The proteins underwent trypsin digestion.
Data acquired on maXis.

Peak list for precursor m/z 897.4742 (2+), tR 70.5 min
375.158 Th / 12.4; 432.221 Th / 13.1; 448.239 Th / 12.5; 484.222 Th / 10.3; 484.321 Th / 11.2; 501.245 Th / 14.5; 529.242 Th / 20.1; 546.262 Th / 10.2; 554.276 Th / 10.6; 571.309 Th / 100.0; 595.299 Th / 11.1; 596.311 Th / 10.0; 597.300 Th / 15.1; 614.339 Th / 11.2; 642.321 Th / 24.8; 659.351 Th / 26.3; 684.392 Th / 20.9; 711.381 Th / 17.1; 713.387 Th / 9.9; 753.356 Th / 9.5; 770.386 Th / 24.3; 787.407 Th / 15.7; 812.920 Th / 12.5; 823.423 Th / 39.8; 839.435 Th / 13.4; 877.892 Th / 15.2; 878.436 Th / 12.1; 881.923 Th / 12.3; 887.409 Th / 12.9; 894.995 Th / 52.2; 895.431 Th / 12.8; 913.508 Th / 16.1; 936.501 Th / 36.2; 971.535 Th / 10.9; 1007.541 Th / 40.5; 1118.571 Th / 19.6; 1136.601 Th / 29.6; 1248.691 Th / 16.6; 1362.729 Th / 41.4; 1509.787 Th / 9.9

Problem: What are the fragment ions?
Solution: y4 (448.24) | y5 +F (595.30) | y7 +DI (823.42) | y8 +L (936.50) | y9 +A (1007.54) | y11 +LQ (1248.69) | y12 +N (1362.73) | y13 +F (1509.79) | b4 (432.22) | b5 +N (546.26) | b6 +L (659.35) | b7 +Q (787.41) | b9 +AL (971.54) | y10-NH3 (1118.57) | y15-NH3^2+ (839.44) | b5-NH3 (529.24) | b6-NH3 (642.32) | b7-NH3 (770.39)

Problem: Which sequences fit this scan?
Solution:
1) VANFNLQALDIFDSVK 99%